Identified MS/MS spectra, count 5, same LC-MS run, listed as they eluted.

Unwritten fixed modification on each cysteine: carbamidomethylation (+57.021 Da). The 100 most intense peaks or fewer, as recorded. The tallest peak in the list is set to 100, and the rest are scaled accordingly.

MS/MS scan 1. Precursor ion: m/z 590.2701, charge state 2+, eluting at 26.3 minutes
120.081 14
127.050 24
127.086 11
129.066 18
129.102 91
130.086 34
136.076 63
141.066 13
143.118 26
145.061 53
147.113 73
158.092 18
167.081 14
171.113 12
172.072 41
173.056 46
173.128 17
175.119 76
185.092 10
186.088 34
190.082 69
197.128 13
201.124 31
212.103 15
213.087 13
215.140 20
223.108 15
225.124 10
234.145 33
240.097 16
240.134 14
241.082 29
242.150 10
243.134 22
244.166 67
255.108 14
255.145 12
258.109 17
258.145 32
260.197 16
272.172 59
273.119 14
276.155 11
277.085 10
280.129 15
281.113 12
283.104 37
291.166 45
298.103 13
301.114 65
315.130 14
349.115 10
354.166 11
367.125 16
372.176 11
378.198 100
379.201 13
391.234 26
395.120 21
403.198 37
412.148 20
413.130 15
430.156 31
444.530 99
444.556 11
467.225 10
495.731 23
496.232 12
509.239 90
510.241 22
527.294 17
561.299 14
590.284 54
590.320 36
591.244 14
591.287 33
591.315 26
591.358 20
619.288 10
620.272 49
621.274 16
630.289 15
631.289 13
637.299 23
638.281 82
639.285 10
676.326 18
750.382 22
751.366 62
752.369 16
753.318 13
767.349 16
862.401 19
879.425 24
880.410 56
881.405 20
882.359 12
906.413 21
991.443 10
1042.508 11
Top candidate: N[Deamidated]GQEIQMSGSK 90%; or NGQ[Deamidated]EIQMSGSK 10%
Species: Homo sapiens
Fragment annotation (first sequence):
m/z 129.102: y1-H2O+
m/z 130.086: y1-NH3+
m/z 145.061: a2+
m/z 147.113: y1+
m/z 173.056: b2+
m/z 234.145: y2+
m/z 273.119: a3+
m/z 283.104: b3-H2O+
m/z 291.166: y3+
m/z 301.114: b3+
m/z 315.130: int. GQE
m/z 378.198: y4+
m/z 379.201: y4+ M+1
m/z 412.148: b4-H2O+
m/z 413.130: b4-NH3+
m/z 430.156: b4+
m/z 495.731: y9-NH3++
m/z 496.232: y9-NH3++ M+1
m/z 509.239: y5+
m/z 510.241: y5+ M+1
m/z 619.288: y6-H2O+
m/z 620.272: y6-NH3+
m/z 621.274: y6-NH3+ M+1
m/z 637.299: y6+
m/z 750.382: y7+
m/z 862.401: y8-NH3+
m/z 879.425: y8+

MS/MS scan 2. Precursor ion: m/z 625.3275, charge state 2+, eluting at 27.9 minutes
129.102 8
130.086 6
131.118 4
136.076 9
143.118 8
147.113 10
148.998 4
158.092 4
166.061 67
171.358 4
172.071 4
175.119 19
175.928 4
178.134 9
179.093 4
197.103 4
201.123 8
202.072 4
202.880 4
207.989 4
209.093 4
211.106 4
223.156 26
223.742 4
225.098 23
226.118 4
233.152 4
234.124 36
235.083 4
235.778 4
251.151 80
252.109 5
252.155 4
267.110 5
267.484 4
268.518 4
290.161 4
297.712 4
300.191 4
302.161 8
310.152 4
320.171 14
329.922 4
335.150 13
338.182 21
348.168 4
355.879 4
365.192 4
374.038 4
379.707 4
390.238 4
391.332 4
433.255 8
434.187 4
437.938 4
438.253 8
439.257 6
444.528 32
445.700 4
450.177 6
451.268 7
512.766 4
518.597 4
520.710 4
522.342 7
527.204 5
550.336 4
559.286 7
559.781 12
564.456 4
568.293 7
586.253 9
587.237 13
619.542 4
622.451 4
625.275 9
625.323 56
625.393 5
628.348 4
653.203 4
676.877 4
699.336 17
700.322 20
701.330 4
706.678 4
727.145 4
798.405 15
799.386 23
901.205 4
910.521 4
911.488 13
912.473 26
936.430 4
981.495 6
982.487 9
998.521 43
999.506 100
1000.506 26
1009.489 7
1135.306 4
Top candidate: IHSLVLHN[Deamidated]CR 99%
Species: Homo sapiens
Fragment annotation:
m/z 158.092: y1-NH3+
m/z 175.119: y1+
m/z 197.103: int. HS-CO
m/z 201.123: int. SL
m/z 223.156: a2+
m/z 225.098: int. HS
m/z 251.151: b2+
m/z 252.155: b2+ M+1
m/z 300.191: int. SLV
m/z 320.171: b3-H2O+
m/z 335.150: y2+
m/z 338.182: b3+
m/z 433.255: b4-H2O+
m/z 450.177: y3+
m/z 451.268: b4+
m/z 522.342: a5+
m/z 550.336: b5+
m/z 559.781: y9-H2O++
m/z 587.237: y4+
m/z 700.322: y5+
m/z 701.330: y5+ M+1
m/z 799.386: y6+
m/z 912.473: y7+
m/z 981.495: y8-H2O+
m/z 982.487: y8-NH3+
m/z 999.506: y8+
m/z 1000.506: y8+ M+1

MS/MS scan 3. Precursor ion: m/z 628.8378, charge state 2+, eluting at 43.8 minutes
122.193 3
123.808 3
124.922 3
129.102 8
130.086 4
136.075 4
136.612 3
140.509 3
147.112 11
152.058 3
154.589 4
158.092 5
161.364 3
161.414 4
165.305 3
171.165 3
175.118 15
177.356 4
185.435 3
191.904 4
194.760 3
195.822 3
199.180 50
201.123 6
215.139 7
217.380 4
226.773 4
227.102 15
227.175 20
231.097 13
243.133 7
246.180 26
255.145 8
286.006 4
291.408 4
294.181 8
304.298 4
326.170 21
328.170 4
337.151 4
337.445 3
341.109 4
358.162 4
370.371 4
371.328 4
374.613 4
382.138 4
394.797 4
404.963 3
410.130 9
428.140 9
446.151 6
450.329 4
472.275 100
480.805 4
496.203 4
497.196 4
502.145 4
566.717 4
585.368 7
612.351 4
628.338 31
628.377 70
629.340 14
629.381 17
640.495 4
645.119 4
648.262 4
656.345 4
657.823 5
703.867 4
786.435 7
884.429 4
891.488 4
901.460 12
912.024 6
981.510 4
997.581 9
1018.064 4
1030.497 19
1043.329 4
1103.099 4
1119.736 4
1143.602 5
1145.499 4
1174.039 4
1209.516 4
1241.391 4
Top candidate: ILEDNSIPQ[Deamidated]VK 99%
Species: Homo sapiens
Fragment annotation:
m/z 129.102: y1-H2O+
m/z 130.086: y1-NH3+
m/z 147.112: y1+
m/z 199.180: a2+
m/z 201.123: int. SI
m/z 215.139: int. LE-CO
m/z 227.102: int. PQ[Deamidated]
m/z 227.175: b2+
m/z 243.133: int. LE
m/z 246.180: y2+
m/z 326.170: int. PQ[Deamidated]V
m/z 358.162: int. LED
m/z 446.151: int. EDNS
m/z 472.275: y4+
m/z 786.435: y7+
m/z 884.429: y8-NH3+
m/z 901.460: y8+
m/z 1030.497: y9+

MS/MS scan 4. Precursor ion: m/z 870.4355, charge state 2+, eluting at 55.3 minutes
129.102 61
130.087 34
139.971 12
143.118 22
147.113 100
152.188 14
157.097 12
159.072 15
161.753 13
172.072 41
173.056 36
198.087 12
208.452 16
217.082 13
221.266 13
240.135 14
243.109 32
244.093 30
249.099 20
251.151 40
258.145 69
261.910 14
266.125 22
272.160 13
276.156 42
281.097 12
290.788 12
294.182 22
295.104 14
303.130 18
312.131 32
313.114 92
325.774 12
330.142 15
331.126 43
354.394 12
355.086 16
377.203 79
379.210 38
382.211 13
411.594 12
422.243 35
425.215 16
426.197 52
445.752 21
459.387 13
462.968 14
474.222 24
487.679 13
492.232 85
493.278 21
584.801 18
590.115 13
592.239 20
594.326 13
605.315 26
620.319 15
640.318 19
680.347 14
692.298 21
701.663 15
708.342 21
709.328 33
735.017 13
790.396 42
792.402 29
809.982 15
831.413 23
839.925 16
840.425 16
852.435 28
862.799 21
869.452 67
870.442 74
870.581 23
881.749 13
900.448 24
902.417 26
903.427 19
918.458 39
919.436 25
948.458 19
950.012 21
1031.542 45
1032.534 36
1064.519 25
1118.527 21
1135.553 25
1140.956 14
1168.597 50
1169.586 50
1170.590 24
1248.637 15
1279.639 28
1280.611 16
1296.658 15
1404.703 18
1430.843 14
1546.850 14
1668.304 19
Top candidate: [Carbamyl]-Q[Deamidated]ASIQHIQNAIDTEK 90%; or [Carbamyl]-QASIQ[Deamidated]HIQNAIDTEK 10%
Species: Homo sapiens
Fragment annotation (first sequence):
m/z 129.102: y1-H2O+
m/z 130.087: y1-NH3+
m/z 147.113: y1+
m/z 173.056: b1+
m/z 217.082: int. DT
m/z 243.109: int. QN
m/z 244.093: b2+
m/z 251.151: int. HI
m/z 258.145: y2-H2O+
m/z 266.125: int. QH
m/z 272.160: int. ASI
m/z 276.156: y2+
m/z 303.130: a3+
m/z 313.114: b3-H2O+
m/z 331.126: b3+
m/z 377.203: y3+
m/z 379.210: int. IQH
m/z 426.197: b4-H2O+
m/z 474.222: y4-H2O+
m/z 492.232: y4+
m/z 584.801: y10++
m/z 605.315: y5+
m/z 640.318: y11-NH3++
m/z 692.298: b6-NH3+
m/z 709.328: b6+
m/z 790.396: y7+
m/z 900.448: y8-H2O+
m/z 918.458: y8+
m/z 1031.542: y9+
m/z 1064.519: b9+
m/z 1118.527: b10-NH3+
m/z 1135.553: b10+
m/z 1168.597: y10+
m/z 1248.637: b11+
m/z 1279.639: y11-NH3+
m/z 1296.658: y11+

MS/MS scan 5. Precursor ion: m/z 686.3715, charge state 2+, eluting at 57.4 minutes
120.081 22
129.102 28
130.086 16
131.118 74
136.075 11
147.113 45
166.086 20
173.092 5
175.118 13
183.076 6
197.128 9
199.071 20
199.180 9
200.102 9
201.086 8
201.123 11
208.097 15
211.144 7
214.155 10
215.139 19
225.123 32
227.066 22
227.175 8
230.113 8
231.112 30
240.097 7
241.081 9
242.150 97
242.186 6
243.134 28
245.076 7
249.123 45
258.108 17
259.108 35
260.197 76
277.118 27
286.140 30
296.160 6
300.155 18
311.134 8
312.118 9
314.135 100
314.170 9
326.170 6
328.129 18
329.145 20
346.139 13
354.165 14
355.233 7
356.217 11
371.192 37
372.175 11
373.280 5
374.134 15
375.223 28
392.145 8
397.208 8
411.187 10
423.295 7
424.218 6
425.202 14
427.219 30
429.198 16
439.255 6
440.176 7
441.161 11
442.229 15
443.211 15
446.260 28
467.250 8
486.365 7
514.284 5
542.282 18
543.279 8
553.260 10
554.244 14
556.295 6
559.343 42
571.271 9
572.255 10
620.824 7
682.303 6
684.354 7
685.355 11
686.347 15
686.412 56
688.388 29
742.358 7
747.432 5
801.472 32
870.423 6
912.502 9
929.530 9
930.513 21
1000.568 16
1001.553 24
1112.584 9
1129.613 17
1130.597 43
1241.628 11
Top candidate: LQEAQ[Deamidated]LELADIK 99%
Species: Homo sapiens
Fragment annotation:
m/z 129.102: y1-H2O+
m/z 130.086: y1-NH3+
m/z 147.113: y1+
m/z 214.155: a2+
m/z 225.123: b2-NH3+
m/z 242.150: b2+
m/z 242.186: y2-H2O+
m/z 260.197: y2+
m/z 300.155: int. LAD
m/z 311.134: int. QEA-H2O
m/z 314.170: int. AQ[Deamidated]L
m/z 329.145: int. QEA
m/z 354.165: b3-NH3+
m/z 356.217: int. LEL
m/z 371.192: b3+
m/z 372.175: int. Q[Deamidated]LE
m/z 375.223: y3+
m/z 424.218: b4-H2O+
m/z 425.202: b4-NH3+
m/z 429.198: int. ELAD
m/z 442.229: b4+
m/z 443.211: int. EAQ[Deamidated]L
m/z 446.260: y4+
m/z 543.279: a5+
m/z 553.260: b5-H2O+
m/z 554.244: b5-NH3+
m/z 559.343: y5+
m/z 571.271: b5+
m/z 620.824: y11-H2O++
m/z 684.354: b6+
m/z 688.388: y6+
m/z 801.472: y7+
m/z 912.502: y8-H2O+
m/z 930.513: y8+
m/z 1001.553: y9+
m/z 1112.584: y10-H2O+
m/z 1130.597: y10+
m/z 1241.628: y11-NH3+

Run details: The sample was obtained from Homo sapiens. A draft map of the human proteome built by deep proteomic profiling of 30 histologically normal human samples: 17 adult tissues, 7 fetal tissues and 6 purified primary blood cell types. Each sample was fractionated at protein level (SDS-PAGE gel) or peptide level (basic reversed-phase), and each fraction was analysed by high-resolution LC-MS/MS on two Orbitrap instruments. Conditions of this sample: clinical group: histologically normal; time: adult; material: heart; extract: basic reversed-phase peptide fractionation; method: basic reversed-phase fractionation, LTQ Orbitrap Elite; fraction: 14. The protease here was trypsin. The experiment used HCD for fragmentation.